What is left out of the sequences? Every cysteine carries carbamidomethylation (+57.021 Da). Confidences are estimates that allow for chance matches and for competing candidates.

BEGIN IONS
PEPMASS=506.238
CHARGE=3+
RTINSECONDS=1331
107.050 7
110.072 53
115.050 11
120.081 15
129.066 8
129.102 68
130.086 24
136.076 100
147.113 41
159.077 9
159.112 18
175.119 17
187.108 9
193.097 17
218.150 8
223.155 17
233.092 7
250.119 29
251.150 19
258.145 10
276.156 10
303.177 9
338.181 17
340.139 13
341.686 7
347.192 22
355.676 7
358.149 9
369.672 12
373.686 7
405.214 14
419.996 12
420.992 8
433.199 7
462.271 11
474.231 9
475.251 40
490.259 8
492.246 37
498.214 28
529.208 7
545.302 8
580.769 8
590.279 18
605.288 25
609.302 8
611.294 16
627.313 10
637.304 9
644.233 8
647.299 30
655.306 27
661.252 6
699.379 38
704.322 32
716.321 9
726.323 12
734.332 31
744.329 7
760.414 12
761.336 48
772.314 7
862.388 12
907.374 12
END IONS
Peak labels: internal-GG 115.050, Imm-F 120.081, internal-GA 129.066, y1-H2O 129.102, y1-NH3 130.086, Imm-Y 136.076, y1 147.113, internal-TG 159.077, y2-H2O 258.145, y2 276.156, y3 347.192, b6-H2O 2+ 369.672, b4-H2O 474.231, y5 475.251, b4 492.246, y6 590.279, a5 627.313, b5-H2O 637.304, y7 647.299, b5 655.306, y8 704.322, y9 761.336, y10 862.388
Best candidate: KTDFYTGGGDGAAEK
P(correct): 90%
PTMs: none
Molecular formula: C65H97N17O25
Theoretical neutral mass: 1515.6842 Da
Explained intensity: 51%
Bond coverage: 10 of 14
From protein: Nuclear migration protein nudC (100114153, A0A7M7IMM4)
Position in protein: 37-51

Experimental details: Sample origin: Nasonia vitripennis. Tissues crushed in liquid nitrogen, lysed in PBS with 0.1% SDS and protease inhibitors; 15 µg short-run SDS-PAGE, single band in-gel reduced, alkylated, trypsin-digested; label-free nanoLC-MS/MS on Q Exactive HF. Protease: trypsin. The experiment used Q Exactive HF as its mass spectrometer.